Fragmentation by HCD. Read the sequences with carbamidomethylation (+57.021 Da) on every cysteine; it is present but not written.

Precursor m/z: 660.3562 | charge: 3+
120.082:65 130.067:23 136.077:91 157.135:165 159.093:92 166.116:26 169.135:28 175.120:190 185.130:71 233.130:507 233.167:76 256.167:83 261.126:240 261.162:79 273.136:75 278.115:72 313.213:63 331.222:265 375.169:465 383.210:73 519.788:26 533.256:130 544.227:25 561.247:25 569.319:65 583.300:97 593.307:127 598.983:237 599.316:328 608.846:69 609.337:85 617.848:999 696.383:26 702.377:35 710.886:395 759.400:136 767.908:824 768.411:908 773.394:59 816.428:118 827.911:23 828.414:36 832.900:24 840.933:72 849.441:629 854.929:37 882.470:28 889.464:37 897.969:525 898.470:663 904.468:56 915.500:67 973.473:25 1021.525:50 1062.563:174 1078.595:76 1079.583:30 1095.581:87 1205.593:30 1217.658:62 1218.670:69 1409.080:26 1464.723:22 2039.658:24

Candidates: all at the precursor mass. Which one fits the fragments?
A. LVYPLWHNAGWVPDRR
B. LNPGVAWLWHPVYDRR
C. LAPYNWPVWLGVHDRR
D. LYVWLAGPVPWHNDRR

C, sequence LAPYNWPVWLGVHDRR. Matches among the b and y ions: 3 for A, 3 for B, 11 for C and 3 for D.

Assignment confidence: 0.99
Peak labels:
ion	m/z
imm Y	136.08
a2	157.14
imm W	159.09
y2^2	166.12
y1	175.12
b2	185.13
PY-28 internal	233.13
PY internal	261.13
YN internal	278.12
y2-18	313.21
y2	331.22
PYN internal	375.17
WPV internal	383.21
y8^2	519.79
PYNW internal	561.25
y9^2	569.32
y14^3	598.98
y14^3 M+1	599.32
y10-18^2	608.85
y10-17^2	609.34
y10^2	617.85
y11-17^2	702.38
y11^2	710.89
y12-17^2	759.40
y12^2	767.91
y12^2 M+1	768.41
y13-17^2	840.93
y13^2	849.44
y14-17^2	889.46
y14^2	897.97
y14^2 M+1	898.47
y10-17	1217.66
y10-17 M+1	1218.67